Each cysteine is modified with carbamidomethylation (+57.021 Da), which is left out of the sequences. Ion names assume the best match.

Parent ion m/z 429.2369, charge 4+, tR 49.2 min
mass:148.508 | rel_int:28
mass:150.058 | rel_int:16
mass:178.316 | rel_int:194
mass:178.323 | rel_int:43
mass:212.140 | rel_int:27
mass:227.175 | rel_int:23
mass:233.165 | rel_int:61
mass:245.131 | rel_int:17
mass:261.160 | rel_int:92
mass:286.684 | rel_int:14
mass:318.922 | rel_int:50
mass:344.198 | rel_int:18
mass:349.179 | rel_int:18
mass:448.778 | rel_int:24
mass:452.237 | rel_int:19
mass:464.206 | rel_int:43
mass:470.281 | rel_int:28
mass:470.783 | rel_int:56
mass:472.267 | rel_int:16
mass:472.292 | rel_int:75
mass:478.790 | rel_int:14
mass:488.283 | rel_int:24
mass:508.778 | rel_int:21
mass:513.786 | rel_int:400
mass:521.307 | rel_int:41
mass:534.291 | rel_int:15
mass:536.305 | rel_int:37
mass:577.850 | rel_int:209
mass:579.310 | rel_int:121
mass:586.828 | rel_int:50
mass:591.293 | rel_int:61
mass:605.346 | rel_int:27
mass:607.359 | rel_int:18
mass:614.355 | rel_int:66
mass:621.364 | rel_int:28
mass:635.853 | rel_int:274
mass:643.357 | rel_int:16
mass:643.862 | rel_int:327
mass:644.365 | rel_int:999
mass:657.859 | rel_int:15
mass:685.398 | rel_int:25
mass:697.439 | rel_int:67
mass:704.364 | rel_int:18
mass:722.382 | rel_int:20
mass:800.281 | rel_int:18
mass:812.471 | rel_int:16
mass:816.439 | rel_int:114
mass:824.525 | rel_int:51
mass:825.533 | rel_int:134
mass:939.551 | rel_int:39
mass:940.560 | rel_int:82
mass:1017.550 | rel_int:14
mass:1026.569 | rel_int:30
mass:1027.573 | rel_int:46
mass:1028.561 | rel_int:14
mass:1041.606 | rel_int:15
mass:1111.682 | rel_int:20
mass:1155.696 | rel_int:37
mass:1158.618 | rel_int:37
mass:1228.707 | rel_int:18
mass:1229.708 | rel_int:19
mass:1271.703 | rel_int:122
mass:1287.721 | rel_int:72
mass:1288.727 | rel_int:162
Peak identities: c4^2 = 286.684; c5^2 = 344.198; c7^2 = 452.237; z4 = 472.267; y4 = 488.283; c8^2 = 508.778; y9-H2O^2 = 513.786; c11^2 = 657.859; c12^2 = 722.382; z7 = 812.471; c6 = 816.439; y9-H2O = 1026.569; z9 = 1028.561
Suggested sequence: RRELDESLQVAERL
Confidence: good
Explained intensity: 15%
Cleavages seen: 8 of 13
Source protein: Clusterin (CLU, P10909)
Residues: 324-337
Precursor neutral mass: 1712.918 Da

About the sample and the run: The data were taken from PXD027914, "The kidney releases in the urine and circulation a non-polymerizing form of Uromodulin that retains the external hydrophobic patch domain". Species of origin: Homo sapiens. Protein digestion was performed with chymotrypsin. Acquired with EThcD fragmentation.